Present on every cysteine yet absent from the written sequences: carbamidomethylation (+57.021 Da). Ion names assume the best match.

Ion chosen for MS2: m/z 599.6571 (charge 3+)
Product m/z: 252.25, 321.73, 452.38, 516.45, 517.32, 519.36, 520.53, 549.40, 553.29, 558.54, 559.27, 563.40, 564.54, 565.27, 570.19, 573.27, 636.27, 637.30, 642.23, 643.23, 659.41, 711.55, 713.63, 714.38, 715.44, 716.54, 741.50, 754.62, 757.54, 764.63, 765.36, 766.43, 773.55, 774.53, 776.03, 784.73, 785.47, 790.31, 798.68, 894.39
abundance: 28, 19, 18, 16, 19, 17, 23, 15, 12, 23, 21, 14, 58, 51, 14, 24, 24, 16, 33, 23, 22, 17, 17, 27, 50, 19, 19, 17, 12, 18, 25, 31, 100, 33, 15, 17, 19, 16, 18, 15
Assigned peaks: 252.25 (y2 +PK[Label:13C(6)15N(2)]) | 636.27 (y6) | 765.36 (y7 +E) | 894.39 (y8 +E) | 757.54 (y14^2) | 549.40 (b4) | 790.31 (b7 +AAV) | 452.38 (b8^2 +L) | 659.41 (b12^2) | 773.55 (b14^2 +LD)
Possible peptides:
1) M[Oxidation]K[Label:13C(6)15N(2)]QHAAVLEEGVLDPK[Label:13C(6)15N(2)], probability 0.99
Mods: oxidation on M1, a heavy SILAC label on K2 and a heavy SILAC label on K16; Calculated monoisotopic mass: 1795.9473 Da; Protein's organism: Homo sapiens; Residues whose order the peaks leave open: M1-K2, Q3-H4, A5-V7, G11-V12, L13-D14, P15-K16

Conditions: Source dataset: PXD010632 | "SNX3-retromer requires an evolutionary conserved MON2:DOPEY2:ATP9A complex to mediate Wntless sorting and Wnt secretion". In terms of species, the sample is from Homo sapiens. Conditions of this sample: strain: RPE-1; material: cell lysate; extract: GFP nanotrap immunoprecipitation; silac channels: GFP (light), GFP-SNX3 (medium), GFP-SNX12 (heavy). The peptides result from digestion with trypsin. Fragmentation: CID; instrument: LTQ Orbitrap Velos. Fragment tolerance: 0.5 m/z.